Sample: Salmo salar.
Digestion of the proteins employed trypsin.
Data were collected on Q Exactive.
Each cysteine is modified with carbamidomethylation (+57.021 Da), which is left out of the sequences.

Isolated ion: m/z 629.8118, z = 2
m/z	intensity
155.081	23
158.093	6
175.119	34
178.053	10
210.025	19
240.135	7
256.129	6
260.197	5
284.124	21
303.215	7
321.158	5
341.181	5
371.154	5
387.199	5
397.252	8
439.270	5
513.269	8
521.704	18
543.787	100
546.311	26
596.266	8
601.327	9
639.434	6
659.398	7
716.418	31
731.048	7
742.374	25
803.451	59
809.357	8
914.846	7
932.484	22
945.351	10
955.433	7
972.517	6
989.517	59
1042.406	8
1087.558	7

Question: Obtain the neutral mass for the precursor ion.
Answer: Take the m/z, subtract 1.00728, multiply what remains by 2, and you get 1257.609 Da.

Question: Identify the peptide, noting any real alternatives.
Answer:
1. GDPGESGLGWKR 99%

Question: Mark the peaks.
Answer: {"y10++": 543.79, "y9": 989.52, "y7": 803.45, "y1": 175.12, "y6": 716.42, "y4": 546.31, "internal PG": 155.08, "internal PGE": 284.12, "y2": 303.22, "y5": 659.40, "y1-NH3": 158.09, "internal PGES": 371.15}

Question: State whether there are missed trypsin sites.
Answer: No cut occurred after K11, so the count is 1.

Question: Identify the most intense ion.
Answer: The ion y10++ gives the peak at m/z 543.787; it corresponds to the last 10 residues (PGESGLGWKR), charge 2+.